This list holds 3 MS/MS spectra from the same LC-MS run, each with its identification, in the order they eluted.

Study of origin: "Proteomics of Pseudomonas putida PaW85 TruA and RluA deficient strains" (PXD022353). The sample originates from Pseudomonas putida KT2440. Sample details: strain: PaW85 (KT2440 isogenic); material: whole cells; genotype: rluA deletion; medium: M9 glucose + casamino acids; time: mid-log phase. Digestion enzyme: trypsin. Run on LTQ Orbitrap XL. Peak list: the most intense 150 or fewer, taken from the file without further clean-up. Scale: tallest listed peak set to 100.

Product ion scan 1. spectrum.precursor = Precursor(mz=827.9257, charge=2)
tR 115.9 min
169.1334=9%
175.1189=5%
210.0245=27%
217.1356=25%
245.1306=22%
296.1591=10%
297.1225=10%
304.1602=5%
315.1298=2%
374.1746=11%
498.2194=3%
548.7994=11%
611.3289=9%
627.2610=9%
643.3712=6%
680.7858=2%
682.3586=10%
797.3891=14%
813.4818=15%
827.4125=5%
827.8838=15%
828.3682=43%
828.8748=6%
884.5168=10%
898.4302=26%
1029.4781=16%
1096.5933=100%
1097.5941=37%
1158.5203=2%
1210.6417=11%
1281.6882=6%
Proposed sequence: LMEANPDAGIIQTGPK
Chance of being right: 0.90
Could also be: -
Ion assignments:
1096.5933,y11
1097.5941,y11 iso1
217.1356,a2
245.1306,b2
813.4818,y8
1210.6417,y12
548.7994,y11 2+
374.1746,b3
884.5168,y9
1281.6882,y13
643.3712,y6
315.1298,int(EAN)

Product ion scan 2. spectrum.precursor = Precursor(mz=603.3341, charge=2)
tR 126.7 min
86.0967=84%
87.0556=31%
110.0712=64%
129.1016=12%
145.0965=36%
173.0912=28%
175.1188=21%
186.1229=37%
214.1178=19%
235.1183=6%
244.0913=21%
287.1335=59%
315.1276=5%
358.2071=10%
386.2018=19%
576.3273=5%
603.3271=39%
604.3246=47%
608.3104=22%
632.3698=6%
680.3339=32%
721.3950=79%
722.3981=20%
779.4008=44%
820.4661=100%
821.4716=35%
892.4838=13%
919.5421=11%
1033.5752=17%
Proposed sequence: TANVVLNTAFR
Chance of being right: 0.99
Could also be: -
Ion assignments:
820.4661,y7
86.0967,imm L/I
721.3950,y6
287.1335,b3
186.1229,int(NV-CO)
145.0965,a2
821.4716,y7 iso1
87.0556,imm N
173.0912,b2
608.3104,y5
175.1188,y1
722.3981,y6 iso1
386.2018,b4
214.1178,int(NV)
1033.5752,y9
919.5421,y8
358.2071,a4
Likely co-fragmented peptide: GDAALVEFTQR, 2+, precursor 603.81. Ions: b3 244.0913, b4 315.1276, y5 680.3339, y6 779.4008, y7 892.4838

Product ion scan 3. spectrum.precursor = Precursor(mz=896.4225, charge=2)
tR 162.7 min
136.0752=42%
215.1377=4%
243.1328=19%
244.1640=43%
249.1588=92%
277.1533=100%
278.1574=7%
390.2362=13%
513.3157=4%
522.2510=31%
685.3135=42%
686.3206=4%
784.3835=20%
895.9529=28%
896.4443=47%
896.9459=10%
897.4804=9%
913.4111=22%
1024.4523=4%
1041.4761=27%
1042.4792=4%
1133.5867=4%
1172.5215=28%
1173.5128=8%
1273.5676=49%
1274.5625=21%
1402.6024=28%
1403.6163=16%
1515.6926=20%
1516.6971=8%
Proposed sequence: LYLETMQEVYSNSSK
Chance of being right: 0.99
Could also be: -
Ion assignments:
277.1533,b2
249.1588,a2
1273.5676,y11
685.3135,y6
136.0752,imm Y
522.2510,y5
1402.6024,y12
1172.5215,y10
1041.4761,y9
913.4111,y8
1274.5625,y11 iso1
1515.6926,y13
784.3835,y7
243.1328,int(LE)
1403.6163,y12 iso1
390.2362,b3
1516.6971,y13 iso1
278.1574,b2 iso1
1024.4523,y9-NH3
1042.4792,y9 iso1
215.1377,int(LE-CO)
686.3206,y6 iso1